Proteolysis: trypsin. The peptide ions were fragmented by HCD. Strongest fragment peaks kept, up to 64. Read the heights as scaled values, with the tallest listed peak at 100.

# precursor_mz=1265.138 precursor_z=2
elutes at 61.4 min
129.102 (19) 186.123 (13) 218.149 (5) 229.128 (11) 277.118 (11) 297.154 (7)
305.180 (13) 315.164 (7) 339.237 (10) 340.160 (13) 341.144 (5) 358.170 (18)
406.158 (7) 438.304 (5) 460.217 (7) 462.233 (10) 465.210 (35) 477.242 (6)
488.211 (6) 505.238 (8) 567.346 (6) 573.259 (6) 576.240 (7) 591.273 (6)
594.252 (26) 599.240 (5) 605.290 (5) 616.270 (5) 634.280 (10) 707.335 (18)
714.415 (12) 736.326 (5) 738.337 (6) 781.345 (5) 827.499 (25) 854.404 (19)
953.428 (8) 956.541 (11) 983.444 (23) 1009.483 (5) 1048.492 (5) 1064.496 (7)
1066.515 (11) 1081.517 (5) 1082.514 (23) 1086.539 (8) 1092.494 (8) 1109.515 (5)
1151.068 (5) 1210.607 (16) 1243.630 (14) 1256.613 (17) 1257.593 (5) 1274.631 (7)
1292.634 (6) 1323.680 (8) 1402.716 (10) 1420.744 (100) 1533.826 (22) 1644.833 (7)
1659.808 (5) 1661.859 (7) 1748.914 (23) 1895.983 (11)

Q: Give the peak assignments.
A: 129.102 is y1-H2O, 218.149 is y2, 229.128 is b2, 277.118 is internal EF, 305.180 is y3, 339.237 is internal PLK, 340.160 is b3-H2O, 341.144 is b3-NH3, 358.170 is b3, 406.158 is internal EFE, 438.304 is internal PLKV, 465.210 is y4, 477.242 is a4, 488.211 is b4-NH3, 505.238 is b4, 567.346 is internal PLKVE, 576.240 is y5-H2O, 594.252 is y5, 616.270 is b5-H2O, 634.280 is b5, 707.335 is y6, 714.415 is internal PLKVEF, 781.345 is b6, 854.404 is y7, 983.444 is y8, 1064.496 is y9-H2O, 1082.514 is y9, 1092.494 is b9-NH3, 1109.515 is b9, 1151.068 is y19(2+), 1210.607 is y10, 1256.613 is precursor-NH3(2+), 1323.680 is y11, 1420.744 is y12, 1533.826 is y13, 1748.914 is y15, 1895.983 is y16

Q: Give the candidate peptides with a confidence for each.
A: {"[Carbamyl]-GKEFEFSQLPLKVEFLEC[Carbamidomethyl]SAK": "almost certain"}

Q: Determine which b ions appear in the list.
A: b2, b3, b4, b5, b6 and b9.

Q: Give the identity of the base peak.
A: mz=1420.744; ion=y12; description=the last 12 residues (PLKVEFLECSAK), charge 1+

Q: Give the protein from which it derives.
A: Signal recognition particle receptor subunit beta (SRPRB, Q9Y5M8), residues 229 to 249.

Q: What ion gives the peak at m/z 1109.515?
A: The ion observed at m/z 1109.515 is b9. It represents the first 9 residues (GKEFEFSQL), charge 1+.